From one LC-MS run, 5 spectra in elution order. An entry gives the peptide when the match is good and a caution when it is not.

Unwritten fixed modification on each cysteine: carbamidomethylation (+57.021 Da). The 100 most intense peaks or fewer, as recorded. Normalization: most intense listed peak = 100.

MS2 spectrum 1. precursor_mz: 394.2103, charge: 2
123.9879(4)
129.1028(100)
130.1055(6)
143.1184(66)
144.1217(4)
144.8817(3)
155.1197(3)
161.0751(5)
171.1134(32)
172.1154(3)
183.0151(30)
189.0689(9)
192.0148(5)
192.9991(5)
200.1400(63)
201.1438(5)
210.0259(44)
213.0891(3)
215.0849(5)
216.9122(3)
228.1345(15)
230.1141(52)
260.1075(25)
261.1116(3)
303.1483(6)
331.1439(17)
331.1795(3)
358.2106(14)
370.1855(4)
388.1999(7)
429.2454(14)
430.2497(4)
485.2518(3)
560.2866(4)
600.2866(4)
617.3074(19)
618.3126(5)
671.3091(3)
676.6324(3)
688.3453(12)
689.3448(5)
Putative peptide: VAGMAKPN (0.99)
Modifications: none
Error: +0.3 ppm
Bond coverage: 6 of 7
From protein: Fatty acid-binding protein, adipocyte (FABP4, P15090)
Protein's organism: Homo sapiens
Residues the ladder does not order: P7-N8
Peak annotations:
143.1184 a2
144.1217 a2+i
161.0751 int. GM-28
171.1134 b2
172.1154 b2+i
189.0689 int. GM
200.1400 a3
201.1438 a3+i
213.0891 y2-17
228.1345 b3
230.1141 y2
260.1075 int. AGM
261.1116 int. AGM+i
331.1439 int. AGMA
331.1795 int. MAK
358.2106 y3
388.1999 int. GMAK
429.2454 y4
430.2497 y4+i
560.2866 y5
600.2866 y6-17
617.3074 y6
618.3126 y6+i
688.3453 y7
689.3448 y7+i

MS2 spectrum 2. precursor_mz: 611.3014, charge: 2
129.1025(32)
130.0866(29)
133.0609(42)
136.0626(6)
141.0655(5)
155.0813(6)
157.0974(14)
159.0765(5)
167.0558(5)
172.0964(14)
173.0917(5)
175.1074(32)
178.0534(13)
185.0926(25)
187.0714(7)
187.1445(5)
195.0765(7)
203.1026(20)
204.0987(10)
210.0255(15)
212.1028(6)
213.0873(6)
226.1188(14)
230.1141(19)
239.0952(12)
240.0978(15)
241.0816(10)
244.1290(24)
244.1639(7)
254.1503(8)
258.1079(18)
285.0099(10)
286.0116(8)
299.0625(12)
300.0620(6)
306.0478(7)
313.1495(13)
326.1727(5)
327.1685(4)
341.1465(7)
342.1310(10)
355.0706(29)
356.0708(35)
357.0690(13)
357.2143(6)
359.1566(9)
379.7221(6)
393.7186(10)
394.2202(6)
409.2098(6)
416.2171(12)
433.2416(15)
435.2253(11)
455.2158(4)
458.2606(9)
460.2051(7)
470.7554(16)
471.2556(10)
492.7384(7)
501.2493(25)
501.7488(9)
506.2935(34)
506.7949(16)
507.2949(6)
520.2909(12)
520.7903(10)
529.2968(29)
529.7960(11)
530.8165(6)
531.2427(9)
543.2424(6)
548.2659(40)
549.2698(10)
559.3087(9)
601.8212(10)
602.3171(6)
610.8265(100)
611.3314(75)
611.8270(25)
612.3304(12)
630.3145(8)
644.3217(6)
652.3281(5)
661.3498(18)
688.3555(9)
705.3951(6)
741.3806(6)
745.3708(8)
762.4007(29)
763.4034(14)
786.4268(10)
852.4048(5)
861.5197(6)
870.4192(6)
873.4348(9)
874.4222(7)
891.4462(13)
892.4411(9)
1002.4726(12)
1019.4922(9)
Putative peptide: TTQETIDKTAN (0.99)
Modifications: none
Error: -0.2 ppm
Bond coverage: 8 of 10
From protein: Adipogenesis regulatory factor (ADIRF, Q15847)
Protein's organism: Homo sapiens
Residues the ladder does not order: K8-T9
Peak annotations:
133.0609 y1
175.1074 a2
185.0926 b2-18
187.0714 y2-17
203.1026 b2
204.0987 y2
313.1495 b3-18
341.1465 int. TQE-18
357.2143 int. IDK
359.1566 int. TQE
416.2171 y4-17
433.2416 y4
458.2606 int. TIDK
460.2051 b4
501.2493 b9-17^2
501.7488 b9-17^2+i
531.2427 y5-17
543.2424 b5-18
548.2659 y5
549.2698 y5+i
644.3217 y6-17
661.3498 y6
745.3708 y7-17
762.4007 y7
763.4034 y7+i
873.4348 y8-18
874.4222 y8-17
891.4462 y8
1002.4726 y9-17
1019.4922 y9

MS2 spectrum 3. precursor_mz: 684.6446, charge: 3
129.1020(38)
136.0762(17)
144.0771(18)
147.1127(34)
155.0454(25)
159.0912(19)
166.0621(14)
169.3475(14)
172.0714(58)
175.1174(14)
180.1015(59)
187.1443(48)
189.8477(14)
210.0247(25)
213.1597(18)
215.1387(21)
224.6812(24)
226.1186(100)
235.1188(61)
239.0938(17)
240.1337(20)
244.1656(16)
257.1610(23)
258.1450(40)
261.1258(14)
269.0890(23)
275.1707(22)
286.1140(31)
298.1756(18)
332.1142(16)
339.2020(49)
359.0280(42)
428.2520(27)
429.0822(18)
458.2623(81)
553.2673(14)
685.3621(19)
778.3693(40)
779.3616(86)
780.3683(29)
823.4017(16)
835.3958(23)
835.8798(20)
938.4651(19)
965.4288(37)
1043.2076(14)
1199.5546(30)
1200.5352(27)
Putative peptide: NGNPNGEGLPHWPEYN[Deamidated]QK (0.98)
Modifications: deamidation on N16
Error: -0.7 ppm
Bond coverage: 10 of 17
From protein: Liver carboxylesterase 1 (CES1, P23141)
Protein's organism: Homo sapiens
Residues the ladder does not order: N1-G2, G6-L9, P10-H11, P13-E14, Y15-N16
Peak annotations:
129.1020 y1-18
136.0762 Y immonium
144.0771 a2
147.1127 y1
155.0454 b2-17
159.0912 W immonium
172.0714 b2
257.1610 y2-18
258.1450 y2-17
269.0890 b3-17
275.1707 y2
286.1140 b3
553.2673 y4
778.3693 y13^2
779.3616 y6
780.3683 y6+i
835.3958 y14^2
965.4288 y7
1199.5546 y9

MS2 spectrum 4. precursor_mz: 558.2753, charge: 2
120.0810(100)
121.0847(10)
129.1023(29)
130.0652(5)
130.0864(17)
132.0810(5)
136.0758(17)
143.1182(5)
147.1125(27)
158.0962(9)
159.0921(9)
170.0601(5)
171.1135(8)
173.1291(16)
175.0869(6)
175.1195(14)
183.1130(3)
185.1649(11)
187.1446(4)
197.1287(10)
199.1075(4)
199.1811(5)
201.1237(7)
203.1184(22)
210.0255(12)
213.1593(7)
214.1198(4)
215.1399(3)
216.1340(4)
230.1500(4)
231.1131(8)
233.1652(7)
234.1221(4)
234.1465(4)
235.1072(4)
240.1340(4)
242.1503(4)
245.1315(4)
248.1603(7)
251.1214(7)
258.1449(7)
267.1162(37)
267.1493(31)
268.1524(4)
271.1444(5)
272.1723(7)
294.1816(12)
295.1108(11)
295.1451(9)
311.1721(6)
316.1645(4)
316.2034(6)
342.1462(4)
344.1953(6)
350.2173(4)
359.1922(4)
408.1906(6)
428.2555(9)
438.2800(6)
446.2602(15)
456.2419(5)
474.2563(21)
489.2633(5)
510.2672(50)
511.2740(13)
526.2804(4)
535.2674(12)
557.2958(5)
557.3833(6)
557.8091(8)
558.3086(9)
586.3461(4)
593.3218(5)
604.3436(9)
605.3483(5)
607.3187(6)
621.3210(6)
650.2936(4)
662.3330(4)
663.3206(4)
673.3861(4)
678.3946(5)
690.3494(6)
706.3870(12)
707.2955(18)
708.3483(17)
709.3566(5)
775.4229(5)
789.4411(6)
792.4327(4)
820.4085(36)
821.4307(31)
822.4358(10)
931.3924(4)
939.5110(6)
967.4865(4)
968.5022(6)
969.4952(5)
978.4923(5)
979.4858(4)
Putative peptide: M[Oxidation]FLSFPT[Formyl]TK (0.80)
Peak annotations:
120.0810 F immonium
121.0847 F immonium+i
129.1023 y1-18
130.0864 y1-17
147.1125 y1
230.1500 y2-18
231.1131 b2-64
248.1603 y2
267.1162 a2
295.1108 b2
344.1953 b3-64
359.1922 y3-18
408.1906 b3
456.2419 y4-18
474.2563 y4
621.3210 y5
690.3494 y6-18
708.3483 y6
709.3566 y6+i
821.4307 y7
822.4358 y7+i
968.5022 y8

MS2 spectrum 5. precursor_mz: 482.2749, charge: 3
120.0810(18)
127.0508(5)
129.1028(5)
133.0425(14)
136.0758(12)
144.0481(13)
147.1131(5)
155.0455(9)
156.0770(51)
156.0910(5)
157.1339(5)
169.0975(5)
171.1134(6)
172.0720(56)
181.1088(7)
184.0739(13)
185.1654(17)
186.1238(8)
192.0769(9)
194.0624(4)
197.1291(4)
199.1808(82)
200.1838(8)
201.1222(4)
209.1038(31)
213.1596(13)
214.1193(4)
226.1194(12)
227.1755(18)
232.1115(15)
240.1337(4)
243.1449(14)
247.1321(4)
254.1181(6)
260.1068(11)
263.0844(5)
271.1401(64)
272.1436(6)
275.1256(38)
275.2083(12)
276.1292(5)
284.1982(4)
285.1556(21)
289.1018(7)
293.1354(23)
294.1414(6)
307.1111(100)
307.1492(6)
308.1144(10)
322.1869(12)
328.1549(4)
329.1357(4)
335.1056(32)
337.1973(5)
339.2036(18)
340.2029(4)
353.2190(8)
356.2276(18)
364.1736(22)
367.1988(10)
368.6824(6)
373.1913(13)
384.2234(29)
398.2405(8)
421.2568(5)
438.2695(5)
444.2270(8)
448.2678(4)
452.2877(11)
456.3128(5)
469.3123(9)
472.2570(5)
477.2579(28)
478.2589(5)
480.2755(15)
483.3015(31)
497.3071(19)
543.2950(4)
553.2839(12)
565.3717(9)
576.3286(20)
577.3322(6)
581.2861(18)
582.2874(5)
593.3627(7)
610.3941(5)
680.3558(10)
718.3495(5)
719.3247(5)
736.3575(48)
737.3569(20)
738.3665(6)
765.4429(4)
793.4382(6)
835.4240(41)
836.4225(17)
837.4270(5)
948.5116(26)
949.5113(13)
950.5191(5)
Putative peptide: LLGNVLVCVLAHH (0.99)
Modifications: only the fixed ones
Error: +0.6 ppm
Bond coverage: 11 of 12
From protein: Hemoglobin subunit beta (HBB, P68871)
Protein's organism: Homo sapiens
Residues the ladder does not order: none
Peak annotations:
133.0425 C(cam) immonium
156.0770 y1
199.1808 a2
200.1838 a2+i
227.1755 b2
271.1401 int. GNV
272.1436 int. GNV+i
275.1256 y2-18
276.1292 y2-18+i
284.1982 b3
285.1556 int. LGN
293.1354 y2
294.1414 y2+i
322.1869 int. LAH
364.1736 y3
368.6824 y6^2
373.1913 int. LVC
384.2234 int. LGNV
398.2405 b4
421.2568 int. VLAH
444.2270 int. CVLA
469.3123 a5
472.2570 int. VLVC
477.2579 y4
478.2589 y4+i
497.3071 b5
576.3286 y5
577.3322 y5+i
593.3627 b6-17
610.3941 b6
736.3575 y6
737.3569 y6+i
738.3665 y6+2i
835.4240 y7
836.4225 y7+i
837.4270 y7+2i
948.5116 y8
949.5113 y8+i
950.5191 y8+2i

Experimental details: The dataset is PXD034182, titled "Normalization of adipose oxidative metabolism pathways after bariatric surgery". Biological source: Homo sapiens. The sample: material: subcutaneous abdominal adipose tissue; clinical group: morbid obesity; time: baseline (at surgery). Protein cleavage by trypsin. Mass spectrometer Q Exactive HF, fragmentation HCD.